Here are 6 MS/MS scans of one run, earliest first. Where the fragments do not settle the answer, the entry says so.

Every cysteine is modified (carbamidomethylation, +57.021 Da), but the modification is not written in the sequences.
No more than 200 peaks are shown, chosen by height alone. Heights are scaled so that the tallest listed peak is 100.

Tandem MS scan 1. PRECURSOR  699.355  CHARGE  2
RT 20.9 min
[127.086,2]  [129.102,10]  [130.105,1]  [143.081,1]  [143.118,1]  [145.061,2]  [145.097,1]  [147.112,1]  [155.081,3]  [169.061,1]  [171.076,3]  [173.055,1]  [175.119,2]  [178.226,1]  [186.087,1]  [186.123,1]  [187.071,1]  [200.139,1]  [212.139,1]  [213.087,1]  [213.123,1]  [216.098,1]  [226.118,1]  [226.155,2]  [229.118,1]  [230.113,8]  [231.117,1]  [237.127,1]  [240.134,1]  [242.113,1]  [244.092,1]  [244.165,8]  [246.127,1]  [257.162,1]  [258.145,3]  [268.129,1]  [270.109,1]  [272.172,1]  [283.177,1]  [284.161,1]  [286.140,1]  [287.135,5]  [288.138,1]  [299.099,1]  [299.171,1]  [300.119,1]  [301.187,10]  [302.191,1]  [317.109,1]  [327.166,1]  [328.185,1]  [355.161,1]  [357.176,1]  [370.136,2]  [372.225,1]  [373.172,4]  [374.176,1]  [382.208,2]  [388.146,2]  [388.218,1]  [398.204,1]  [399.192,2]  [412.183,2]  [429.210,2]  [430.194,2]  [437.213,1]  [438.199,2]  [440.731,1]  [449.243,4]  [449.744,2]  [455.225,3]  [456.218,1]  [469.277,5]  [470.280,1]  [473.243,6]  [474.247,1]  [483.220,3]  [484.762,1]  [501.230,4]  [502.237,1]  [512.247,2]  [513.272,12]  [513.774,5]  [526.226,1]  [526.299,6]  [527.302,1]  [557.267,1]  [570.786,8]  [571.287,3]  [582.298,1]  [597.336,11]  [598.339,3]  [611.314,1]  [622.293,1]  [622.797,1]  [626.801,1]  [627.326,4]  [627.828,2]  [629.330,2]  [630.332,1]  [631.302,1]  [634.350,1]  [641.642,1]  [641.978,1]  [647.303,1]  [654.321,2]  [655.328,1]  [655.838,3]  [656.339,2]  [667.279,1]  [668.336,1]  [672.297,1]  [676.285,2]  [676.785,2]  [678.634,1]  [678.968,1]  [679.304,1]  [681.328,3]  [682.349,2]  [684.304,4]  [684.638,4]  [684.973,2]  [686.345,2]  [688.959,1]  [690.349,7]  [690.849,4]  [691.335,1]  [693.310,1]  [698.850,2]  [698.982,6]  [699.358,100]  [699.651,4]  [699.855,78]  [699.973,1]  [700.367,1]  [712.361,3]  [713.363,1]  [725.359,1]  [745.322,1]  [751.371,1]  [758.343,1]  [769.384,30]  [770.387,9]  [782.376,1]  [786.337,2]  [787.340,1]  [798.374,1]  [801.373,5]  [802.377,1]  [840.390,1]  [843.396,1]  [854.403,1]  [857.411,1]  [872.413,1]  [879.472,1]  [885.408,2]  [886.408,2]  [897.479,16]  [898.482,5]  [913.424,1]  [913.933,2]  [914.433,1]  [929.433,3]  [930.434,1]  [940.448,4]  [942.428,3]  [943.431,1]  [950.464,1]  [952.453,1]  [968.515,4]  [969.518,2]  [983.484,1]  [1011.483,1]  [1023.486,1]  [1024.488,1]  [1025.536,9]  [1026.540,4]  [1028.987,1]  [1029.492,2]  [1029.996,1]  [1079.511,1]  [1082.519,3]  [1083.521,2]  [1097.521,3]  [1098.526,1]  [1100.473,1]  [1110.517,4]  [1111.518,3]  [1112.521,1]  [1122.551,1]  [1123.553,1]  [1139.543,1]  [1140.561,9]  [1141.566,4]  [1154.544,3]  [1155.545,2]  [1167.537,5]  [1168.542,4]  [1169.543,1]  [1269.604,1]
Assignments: 147.112 y1; 244.165 y2; 301.187 y3; 372.225 y4; 469.277 y5; 526.299 y6; 597.336 y7; 712.361 y8; 769.384 y9; 897.479 y10; 449.243 y10 2+; 968.515 y11; 484.762 y11 2+; 1025.536 y12; 513.272 y12 2+; 1140.561 y13; 570.786 y13 2+; 627.326 y14 2+; 655.838 y15 2+; 145.061 b2; 258.145 b3; 373.172 b4; 430.194 b5; 501.230 b6; 629.330 b7; 686.345 b8; 801.373 b9; 872.413 b10; 929.433 b11; 1097.521 b13; 1154.544 b14; 129.102 y1-H2O; 226.155 y2-H2O; 283.177 y3-H2O; 284.161 y3-NH3; 751.371 y9-H2O; 879.472 y10-H2O; 440.731 y10-NH3 2+; 1122.551 y13-H2O; 240.134 b3-H2O; 355.161 b4-H2O; 412.183 b5-H2O; 483.220 b6-H2O; 611.314 b7-H2O; 668.336 b8-H2O; 854.403 b10-H2O; 456.218 b11-H2O 2+; 1079.511 b13-H2O; 690.349 parent-H2O 2+; 699.358 parent 2+; 127.086 int GP-CO; 155.081 int GP; 173.055 int DG; 186.123 int KG; 187.071 int DA; 200.139 int AK; 226.118 int AGP; 229.118 int LD; 244.092 int DGA; 257.162 int GAK; 286.140 int GLD; 357.176 int LDGA; 130.105 y1-H2O isotope; 302.191 y3 isotope; 374.176 b4 isotope; 449.744 y10 2+ isotope; 470.280 y5 isotope; 502.237 b6 isotope; 513.774 y12 2+ isotope; 527.302 y6 isotope; 571.287 y13 2+ isotope; 598.339 y7 isotope; 627.828 y14 2+ isotope; 630.332 b7 isotope; 656.339 y15 2+ isotope; 690.849 parent-H2O 2+ isotope; 699.855 parent 2+ isotope; 713.363 y8 isotope; 770.387 y9 isotope; 802.377 b9 isotope; 898.482 y10 isotope; 930.434 b11 isotope; 969.518 y11 isotope; 1026.540 y12 isotope; 1098.526 b13 isotope; 1123.553 y13-H2O isotope; 1141.566 y13 isotope; 1155.545 b14 isotope
Likeliest peptide: SGLDGAKGDAGPAGPK (confidence 99%)
Calculated monoisotopic mass: 1396.6947 Da | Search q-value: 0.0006 | Source protein: Collagen alpha-1(I) chain (COL1A1, P02452) | Measured neutral mass: 1396.695 Da

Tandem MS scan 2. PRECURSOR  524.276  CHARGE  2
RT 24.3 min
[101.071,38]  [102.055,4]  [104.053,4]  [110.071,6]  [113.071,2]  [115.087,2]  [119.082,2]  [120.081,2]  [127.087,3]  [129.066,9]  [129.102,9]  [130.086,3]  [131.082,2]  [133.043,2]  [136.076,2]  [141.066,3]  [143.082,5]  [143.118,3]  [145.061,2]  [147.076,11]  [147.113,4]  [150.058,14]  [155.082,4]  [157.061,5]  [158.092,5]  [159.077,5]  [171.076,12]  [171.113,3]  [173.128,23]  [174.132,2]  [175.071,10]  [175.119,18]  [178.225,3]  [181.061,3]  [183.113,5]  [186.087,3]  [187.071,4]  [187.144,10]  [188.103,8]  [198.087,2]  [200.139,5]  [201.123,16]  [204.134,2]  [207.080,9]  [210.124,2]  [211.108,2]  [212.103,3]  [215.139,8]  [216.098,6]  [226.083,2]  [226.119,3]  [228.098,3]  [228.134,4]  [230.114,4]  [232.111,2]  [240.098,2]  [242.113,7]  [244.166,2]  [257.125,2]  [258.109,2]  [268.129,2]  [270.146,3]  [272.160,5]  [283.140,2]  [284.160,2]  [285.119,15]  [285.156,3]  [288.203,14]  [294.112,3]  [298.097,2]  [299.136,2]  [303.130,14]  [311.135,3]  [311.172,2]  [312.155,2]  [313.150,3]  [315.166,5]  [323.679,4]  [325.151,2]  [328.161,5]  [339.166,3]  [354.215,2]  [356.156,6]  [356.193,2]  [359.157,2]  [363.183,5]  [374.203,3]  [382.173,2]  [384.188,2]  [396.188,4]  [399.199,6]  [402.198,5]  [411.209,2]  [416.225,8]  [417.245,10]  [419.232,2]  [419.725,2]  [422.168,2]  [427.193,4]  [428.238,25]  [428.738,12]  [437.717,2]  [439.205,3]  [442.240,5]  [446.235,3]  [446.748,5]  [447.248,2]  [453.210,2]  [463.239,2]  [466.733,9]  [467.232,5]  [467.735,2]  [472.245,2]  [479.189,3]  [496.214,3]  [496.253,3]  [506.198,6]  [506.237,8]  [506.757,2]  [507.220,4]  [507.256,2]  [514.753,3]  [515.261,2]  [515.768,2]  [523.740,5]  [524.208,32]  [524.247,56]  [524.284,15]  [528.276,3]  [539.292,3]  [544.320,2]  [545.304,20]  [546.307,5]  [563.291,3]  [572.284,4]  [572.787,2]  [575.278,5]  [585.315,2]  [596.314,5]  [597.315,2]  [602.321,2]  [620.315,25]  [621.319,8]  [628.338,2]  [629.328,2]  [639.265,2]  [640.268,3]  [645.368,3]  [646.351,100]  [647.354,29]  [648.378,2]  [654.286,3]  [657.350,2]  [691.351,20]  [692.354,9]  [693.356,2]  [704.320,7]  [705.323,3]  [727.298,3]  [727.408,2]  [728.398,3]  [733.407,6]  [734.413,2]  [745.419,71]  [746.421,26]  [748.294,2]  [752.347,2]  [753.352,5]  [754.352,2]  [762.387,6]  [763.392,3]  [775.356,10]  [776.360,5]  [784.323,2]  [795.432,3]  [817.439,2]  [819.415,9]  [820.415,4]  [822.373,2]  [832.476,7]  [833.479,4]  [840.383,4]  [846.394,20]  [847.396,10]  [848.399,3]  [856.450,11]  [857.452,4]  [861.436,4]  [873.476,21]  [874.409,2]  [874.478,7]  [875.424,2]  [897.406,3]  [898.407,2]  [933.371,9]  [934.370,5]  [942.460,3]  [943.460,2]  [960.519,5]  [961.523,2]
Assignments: 175.119 y1; 288.203 y2; 417.245 y3; 545.304 y4; 646.351 y5; 323.679 y5 2+; 745.419 y6; 873.476 y7; 960.519 y8; 175.071 b2; 303.130 b3; 402.198 b4; 158.092 y1-NH3; 528.276 y4-NH3; 628.338 y5-H2O; 629.328 y5-NH3; 315.166 y5-NH3 2+; 727.408 y6-H2O; 728.398 y6-NH3; 856.450 y7-NH3; 428.238 y7-H2O 2+; 472.245 y8-NH3 2+; 157.061 b2-H2O; 285.119 b3-H2O; 384.188 b4-H2O; 147.076 a2; 374.203 a4; 173.128 int VT-CO; 183.113 int VT-H2O; 188.103 int SQ-CO; 198.087 int SQ-H2O; 200.139 int QV-CO; 201.123 int VT; 212.103 int TQ-H2O; 216.098 int SQ; 228.134 int QV; 230.114 int TQ; 240.098 int QE-H2O; 258.109 int QE; 359.157 int TQE; 101.071 immonium Q; 102.055 immonium E; 174.132 int VT-CO isotope; 428.738 y7-H2O 2+ isotope; 546.307 y4 isotope; 647.354 y5 isotope; 746.421 y6 isotope; 857.452 y7-NH3 isotope; 874.478 y7 isotope; 961.523 y8 isotope
Likeliest peptide: SSQVTQELR (confidence 99%)
Calculated monoisotopic mass: 1046.5356 Da | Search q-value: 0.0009 | Source protein: Apolipoprotein E (APOE, P02649) | Measured neutral mass: 1046.537 Da

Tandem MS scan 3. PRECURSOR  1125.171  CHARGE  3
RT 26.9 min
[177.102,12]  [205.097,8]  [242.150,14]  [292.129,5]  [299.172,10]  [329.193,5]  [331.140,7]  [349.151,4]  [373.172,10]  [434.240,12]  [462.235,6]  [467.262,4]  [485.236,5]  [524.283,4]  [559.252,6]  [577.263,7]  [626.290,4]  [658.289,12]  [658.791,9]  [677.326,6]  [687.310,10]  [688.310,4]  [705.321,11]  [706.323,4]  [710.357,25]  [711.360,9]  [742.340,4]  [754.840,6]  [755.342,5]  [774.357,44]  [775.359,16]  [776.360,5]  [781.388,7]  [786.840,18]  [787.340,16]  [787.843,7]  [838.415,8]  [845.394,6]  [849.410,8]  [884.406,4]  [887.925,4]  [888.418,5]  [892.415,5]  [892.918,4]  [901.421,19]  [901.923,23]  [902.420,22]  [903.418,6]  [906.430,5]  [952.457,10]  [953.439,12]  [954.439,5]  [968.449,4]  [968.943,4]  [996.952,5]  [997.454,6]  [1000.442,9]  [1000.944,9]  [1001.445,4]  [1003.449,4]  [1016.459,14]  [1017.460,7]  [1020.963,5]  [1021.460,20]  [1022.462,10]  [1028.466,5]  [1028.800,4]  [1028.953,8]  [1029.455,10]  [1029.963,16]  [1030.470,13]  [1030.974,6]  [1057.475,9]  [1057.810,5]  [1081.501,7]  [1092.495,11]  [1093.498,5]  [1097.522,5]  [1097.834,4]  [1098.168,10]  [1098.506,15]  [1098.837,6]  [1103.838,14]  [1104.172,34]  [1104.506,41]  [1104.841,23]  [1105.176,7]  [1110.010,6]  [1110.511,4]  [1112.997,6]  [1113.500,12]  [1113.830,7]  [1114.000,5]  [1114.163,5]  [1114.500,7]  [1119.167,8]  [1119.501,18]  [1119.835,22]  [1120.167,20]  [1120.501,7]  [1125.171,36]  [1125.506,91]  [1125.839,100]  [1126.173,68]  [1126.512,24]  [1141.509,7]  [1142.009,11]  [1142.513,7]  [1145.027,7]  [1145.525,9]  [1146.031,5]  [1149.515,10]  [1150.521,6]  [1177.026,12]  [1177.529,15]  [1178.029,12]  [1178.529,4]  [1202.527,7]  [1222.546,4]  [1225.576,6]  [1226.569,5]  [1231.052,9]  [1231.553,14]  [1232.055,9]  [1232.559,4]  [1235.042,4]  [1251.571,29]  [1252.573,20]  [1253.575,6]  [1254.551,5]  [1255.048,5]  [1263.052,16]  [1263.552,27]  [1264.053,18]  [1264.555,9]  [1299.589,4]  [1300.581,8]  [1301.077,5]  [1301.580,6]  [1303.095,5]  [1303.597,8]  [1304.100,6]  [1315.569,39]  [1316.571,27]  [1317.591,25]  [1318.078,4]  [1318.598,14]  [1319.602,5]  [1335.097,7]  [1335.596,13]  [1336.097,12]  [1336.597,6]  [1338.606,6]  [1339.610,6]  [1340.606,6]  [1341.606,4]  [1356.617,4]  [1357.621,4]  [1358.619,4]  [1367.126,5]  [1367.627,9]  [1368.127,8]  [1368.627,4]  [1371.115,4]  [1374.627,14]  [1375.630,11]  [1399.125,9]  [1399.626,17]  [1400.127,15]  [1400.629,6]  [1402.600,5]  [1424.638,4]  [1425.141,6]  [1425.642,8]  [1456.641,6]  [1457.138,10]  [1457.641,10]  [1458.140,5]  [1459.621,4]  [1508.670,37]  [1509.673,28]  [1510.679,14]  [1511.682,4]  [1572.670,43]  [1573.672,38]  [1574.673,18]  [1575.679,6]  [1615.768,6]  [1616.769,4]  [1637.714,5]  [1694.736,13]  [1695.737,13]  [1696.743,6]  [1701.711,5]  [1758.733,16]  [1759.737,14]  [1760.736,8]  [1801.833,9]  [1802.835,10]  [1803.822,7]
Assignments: no ion series assigned
Likeliest peptide: unassigned
Measured neutral mass: 3372.491 Da

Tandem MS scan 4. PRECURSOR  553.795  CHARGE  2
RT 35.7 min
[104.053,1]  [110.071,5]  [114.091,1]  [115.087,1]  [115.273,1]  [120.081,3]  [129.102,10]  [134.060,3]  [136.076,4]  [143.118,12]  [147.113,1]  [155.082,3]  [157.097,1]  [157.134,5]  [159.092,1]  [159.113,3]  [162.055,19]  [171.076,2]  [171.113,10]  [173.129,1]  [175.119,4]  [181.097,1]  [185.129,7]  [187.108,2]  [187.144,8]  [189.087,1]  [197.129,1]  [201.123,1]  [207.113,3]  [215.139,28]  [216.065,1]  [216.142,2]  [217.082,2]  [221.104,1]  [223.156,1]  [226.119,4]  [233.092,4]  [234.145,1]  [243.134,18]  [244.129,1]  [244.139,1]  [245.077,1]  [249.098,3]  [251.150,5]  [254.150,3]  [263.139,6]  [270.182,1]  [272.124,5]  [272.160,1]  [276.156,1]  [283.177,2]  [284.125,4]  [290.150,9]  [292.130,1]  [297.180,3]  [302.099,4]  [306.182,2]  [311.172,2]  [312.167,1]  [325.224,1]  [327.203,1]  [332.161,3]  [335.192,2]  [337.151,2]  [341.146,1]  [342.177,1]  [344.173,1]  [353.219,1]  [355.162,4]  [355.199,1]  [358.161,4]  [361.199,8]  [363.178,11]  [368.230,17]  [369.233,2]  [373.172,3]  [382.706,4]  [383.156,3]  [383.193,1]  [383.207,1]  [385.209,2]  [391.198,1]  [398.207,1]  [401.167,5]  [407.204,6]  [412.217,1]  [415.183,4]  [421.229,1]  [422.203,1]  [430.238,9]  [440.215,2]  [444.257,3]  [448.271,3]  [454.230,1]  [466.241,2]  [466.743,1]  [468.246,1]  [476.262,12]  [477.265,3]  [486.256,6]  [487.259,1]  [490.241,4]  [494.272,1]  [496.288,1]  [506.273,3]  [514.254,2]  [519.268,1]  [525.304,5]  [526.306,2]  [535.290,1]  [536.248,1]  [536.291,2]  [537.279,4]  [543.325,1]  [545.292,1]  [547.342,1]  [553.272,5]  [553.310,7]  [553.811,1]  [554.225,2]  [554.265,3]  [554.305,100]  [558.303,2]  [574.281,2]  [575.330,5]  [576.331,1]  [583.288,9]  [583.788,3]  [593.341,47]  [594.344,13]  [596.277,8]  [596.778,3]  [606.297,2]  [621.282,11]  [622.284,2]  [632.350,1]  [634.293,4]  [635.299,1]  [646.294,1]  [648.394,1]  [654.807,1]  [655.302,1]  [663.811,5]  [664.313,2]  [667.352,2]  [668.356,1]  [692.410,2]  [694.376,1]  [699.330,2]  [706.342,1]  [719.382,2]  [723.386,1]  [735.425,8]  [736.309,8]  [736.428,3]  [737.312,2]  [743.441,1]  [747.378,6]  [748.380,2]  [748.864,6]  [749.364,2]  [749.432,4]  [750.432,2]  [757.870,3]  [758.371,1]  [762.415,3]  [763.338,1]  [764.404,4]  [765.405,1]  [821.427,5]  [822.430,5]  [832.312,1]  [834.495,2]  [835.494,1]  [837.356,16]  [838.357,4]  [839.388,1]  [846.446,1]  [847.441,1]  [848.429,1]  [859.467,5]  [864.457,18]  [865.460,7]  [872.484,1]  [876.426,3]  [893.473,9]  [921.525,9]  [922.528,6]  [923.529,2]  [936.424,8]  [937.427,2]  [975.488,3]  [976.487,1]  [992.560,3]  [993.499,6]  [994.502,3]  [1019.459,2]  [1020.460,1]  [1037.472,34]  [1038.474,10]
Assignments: 368.230 y3; 496.288 y4; 593.341 y5; 692.410 y6; 749.432 y7; 864.457 y8; 993.499 y9; 243.134 b2; 358.161 b3; 415.183 b4; 514.254 b5; 876.426 b8; 846.446 y8-H2O; 975.488 y9-H2O; 486.256 b9-H2O 2+; 215.139 a2; 848.429 a8; 254.150 int GVP; 272.124 int DGV; 302.099 int EDG; 363.178 int PQH; 401.167 int EDGV; 476.262 int PQHL; 110.071 immonium H; 216.142 a2 isotope; 244.139 b2 isotope; 369.233 y3 isotope; 477.265 int PQHL isotope; 594.344 y5 isotope; 750.432 y7 isotope; 865.460 y8 isotope; 976.487 y9-H2O isotope; 994.502 y9 isotope
Likeliest peptide: IEDGVPQHLV (confidence 99%)
Calculated monoisotopic mass: 1105.5768 Da | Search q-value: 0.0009 | Source protein: Collagen alpha-3(VI) chain (COL6A3, P12111) | Measured neutral mass: 1105.575 Da

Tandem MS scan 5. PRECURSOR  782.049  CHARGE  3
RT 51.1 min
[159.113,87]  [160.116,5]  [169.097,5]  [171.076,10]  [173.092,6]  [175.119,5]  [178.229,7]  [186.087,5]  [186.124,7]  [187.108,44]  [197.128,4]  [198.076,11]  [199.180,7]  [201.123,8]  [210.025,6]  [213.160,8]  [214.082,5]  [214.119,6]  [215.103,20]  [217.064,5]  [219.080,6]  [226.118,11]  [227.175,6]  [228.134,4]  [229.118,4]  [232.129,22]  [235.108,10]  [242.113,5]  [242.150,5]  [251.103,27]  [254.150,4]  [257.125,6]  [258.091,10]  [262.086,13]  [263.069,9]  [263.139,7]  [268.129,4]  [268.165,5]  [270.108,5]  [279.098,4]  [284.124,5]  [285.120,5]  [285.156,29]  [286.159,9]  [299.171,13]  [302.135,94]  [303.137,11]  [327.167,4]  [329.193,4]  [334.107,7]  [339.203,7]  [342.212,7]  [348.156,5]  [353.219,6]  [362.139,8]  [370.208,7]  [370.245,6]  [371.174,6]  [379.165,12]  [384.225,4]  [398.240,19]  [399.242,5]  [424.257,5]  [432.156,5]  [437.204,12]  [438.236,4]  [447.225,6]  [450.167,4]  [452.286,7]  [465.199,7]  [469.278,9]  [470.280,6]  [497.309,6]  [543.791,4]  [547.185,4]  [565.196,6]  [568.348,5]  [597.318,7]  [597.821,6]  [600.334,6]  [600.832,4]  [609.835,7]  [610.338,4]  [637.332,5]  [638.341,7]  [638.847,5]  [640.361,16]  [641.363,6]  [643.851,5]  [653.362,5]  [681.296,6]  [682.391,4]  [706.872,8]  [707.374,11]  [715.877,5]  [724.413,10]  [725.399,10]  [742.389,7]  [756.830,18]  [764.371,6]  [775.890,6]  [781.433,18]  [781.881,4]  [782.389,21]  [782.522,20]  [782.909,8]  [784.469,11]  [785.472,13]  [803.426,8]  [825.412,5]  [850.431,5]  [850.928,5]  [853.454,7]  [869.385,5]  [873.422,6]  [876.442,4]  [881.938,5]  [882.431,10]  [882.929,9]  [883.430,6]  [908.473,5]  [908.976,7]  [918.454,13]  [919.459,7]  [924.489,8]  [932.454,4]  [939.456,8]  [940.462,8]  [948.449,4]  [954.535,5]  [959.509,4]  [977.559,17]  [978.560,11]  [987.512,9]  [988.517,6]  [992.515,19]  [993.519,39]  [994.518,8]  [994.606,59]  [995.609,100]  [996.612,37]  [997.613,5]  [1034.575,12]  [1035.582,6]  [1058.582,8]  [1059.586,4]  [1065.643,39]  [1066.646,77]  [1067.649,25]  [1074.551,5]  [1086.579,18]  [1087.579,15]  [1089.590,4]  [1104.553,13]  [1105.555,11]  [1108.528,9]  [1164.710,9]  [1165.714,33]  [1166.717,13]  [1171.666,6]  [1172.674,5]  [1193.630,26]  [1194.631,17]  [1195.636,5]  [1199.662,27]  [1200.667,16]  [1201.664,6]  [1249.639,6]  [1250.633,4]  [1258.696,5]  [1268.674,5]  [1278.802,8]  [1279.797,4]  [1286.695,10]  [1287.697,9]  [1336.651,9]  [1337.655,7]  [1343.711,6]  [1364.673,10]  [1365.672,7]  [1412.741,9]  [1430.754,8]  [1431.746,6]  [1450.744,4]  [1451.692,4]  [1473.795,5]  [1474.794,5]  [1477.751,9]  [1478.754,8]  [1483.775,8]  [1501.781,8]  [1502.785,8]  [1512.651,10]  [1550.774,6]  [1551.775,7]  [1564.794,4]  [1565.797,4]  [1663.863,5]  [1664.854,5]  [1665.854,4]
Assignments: 232.129 y2; 379.165 y3; 681.296 y7; 187.108 b2; 302.135 b3; 465.199 b4; 948.449 b8; 1104.553 b9; 1451.692 b12; 1550.774 b13; 775.890 b13 2+; 1663.863 b14; 214.119 y2-H2O; 215.103 y2-NH3; 362.139 y3-NH3; 803.426 y15-NH3 2+; 169.097 b2-H2O; 284.124 b3-H2O; 939.456 b17-NH3 2+; 159.113 a2; 437.204 a4; 348.156 int PSY; 371.174 int PCL; 447.225 int PSYV; 640.361 int PCLLR; 160.116 a2 isotope; 303.137 b3 isotope; 641.363 int PCLLR isotope; 1105.555 b9 isotope; 1551.775 b13 isotope; 1664.854 b14 isotope; 1665.854 b14 2nd isotope
Likeliest peptide: SVDYPCLLRPSYVLSGSAM(+15.99)NV (confidence 90%)
Calculated monoisotopic mass: 2343.1239 Da | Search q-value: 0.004 | Source protein: Carbamoyl-phosphate synthase [ammonia], mitochondrial (CPS1, P31327) | Measured neutral mass: 2343.125 Da

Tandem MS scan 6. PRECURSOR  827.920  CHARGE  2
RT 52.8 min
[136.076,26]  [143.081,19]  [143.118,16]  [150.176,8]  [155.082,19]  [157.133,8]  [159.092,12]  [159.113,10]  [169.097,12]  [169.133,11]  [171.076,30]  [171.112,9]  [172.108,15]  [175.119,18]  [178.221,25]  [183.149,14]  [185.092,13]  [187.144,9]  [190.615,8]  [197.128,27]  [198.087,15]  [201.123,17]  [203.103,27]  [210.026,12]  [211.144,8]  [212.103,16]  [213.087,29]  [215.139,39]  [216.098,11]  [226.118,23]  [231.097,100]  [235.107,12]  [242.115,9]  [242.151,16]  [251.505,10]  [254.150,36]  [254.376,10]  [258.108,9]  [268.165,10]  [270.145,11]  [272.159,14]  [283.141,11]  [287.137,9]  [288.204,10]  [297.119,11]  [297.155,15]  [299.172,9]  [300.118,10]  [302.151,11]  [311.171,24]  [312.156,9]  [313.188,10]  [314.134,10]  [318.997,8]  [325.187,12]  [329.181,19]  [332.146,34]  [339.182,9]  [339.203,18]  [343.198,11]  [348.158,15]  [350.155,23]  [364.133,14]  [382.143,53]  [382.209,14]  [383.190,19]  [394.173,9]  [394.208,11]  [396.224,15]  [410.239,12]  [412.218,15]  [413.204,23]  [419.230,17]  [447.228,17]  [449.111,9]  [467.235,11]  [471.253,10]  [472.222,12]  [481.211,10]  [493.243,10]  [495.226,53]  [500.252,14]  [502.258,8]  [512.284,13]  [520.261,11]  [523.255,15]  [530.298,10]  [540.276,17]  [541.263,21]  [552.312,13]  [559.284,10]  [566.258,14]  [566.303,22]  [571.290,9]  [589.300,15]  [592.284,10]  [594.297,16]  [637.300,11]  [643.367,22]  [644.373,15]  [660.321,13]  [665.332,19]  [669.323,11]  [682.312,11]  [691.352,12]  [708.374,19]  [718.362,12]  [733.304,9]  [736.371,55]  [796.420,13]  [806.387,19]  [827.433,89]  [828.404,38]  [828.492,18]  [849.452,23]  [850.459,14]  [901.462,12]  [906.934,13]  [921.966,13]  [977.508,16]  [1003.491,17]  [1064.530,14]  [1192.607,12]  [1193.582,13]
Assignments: 350.155 y3; 520.261 y5; 806.387 y8; 235.107 b2; 382.143 b3; 495.226 b4; 594.297 b5; 665.332 b6; 736.371 b7; 849.452 b8; 977.508 b9; 1192.607 b12; 231.097 y2-H2O; 332.146 y3-H2O; 660.321 y7-H2O; 901.462 y9-H2O; 364.133 b3-H2O; 530.298 b5-CH4SO; 718.362 b7-H2O; 467.235 a4; 566.303 a5; 708.374 a7; 198.087 int SAG-H2O; 216.098 int SAG; 242.151 int VAA; 254.150 int GLT-H2O; 272.159 int GLT; 287.137 int QSA; 311.171 int IQS-H2O; 313.188 int AIQ; 329.181 int IQS; 343.198 int AGLT; 348.158 int SM(+15.99)L; 447.228 int SM(+15.99)LV; 850.459 b8 isotope
Likeliest peptide: FSM(+15.99)LVAAIQSAGLTET (confidence 99%)
Calculated monoisotopic mass: 1653.8284 Da | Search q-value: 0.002 | Source protein: Transforming growth factor-beta-induced protein ig-h3 (TGFBI, Q15582) | Measured neutral mass: 1653.825 Da

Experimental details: Organism(s): Homo sapiens. The study characterizes the extracellular matrix of primary liver cancers (hepatocellular carcinoma and cholangiocarcinoma) by decellularizing tumor and adjacent liver tissue and profiling the matrix proteome, alongside mechanical testing. Tumor and adjacent non-tumor matrix scaffolds from patients were analyzed by label-free proteomics, some with repeat injections. Protein digestion was performed with trypsin. Fragmentation: HCD; instrument: Orbitrap Fusion Lumos.